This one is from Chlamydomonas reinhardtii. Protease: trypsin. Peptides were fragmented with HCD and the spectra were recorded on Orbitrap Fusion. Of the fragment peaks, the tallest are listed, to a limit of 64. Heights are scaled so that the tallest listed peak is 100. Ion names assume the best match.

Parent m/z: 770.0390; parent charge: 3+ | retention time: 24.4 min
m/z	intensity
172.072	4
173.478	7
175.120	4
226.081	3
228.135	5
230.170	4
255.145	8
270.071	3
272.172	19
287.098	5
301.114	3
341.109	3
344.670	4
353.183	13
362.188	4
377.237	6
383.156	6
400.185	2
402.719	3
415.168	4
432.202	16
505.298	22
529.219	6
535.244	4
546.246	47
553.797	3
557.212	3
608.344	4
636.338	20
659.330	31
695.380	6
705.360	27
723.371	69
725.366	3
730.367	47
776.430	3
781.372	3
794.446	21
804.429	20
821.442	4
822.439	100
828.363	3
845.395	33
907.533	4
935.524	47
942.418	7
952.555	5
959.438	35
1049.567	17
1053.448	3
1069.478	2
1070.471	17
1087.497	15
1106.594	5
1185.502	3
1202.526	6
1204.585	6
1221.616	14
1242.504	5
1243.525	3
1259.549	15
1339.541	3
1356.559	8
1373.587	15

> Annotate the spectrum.
175.120	y1 +R
272.172	y2 +P
432.202	y3 +C[+57.0215]
546.246	y4 +N
659.330	y5 +I
730.367	y6 +A
845.395	y7 +D
959.438	y8 +N
1087.497	y9 +Q
1202.526	y10 +D
1259.549	y11 +G
1373.587	y12 +N
377.237	b1 +[+229.1629]-F
505.298	b2 +Q
636.338	b3 +M
723.371	b4 +S
822.439	b5 +V
935.524	b6 +I
1049.567	b7 +N
1106.594	b8 +G
1221.616	b9 +D
255.145	y2-NH3
529.219	y4-NH3
828.363	y7-NH3
942.418	y8-NH3
1069.478	y9-H2O
1070.471	y9-NH3
535.244	y9-H2O²⁺
1185.502	y10-NH3
1356.559	y12-NH3
705.360	b4-H2O
804.429	b5-H2O
1204.585	b9-NH3
608.344	a3
695.380	a4
794.446	a5
907.533	a6
172.072	int NG
228.135	int IN
287.098	int NGD
301.114	int GDQ
400.185	int INGD
230.170	intact tag

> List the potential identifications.
* [+229.1629]-FQMSVINGDQNDAINC[+57.0215]PR (0.99)

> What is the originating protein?
Pherophorin domain-containing protein (CHLRE_06g258800v5, A0A2K3DMI5), residues 856 to 873 (shared; other genes: 1).

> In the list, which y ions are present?
y1, y2, y3, y4, y5, y6, y7, y8, y9, y10, y11 and y12.

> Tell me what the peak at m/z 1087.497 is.
Ion y9 is the peak at m/z 1087.497: the last 9 residues (QNDAINCPR), charge 1+.

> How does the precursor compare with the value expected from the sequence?
The deviation from the calculated m/z of 770.0386 is +0.6 ppm.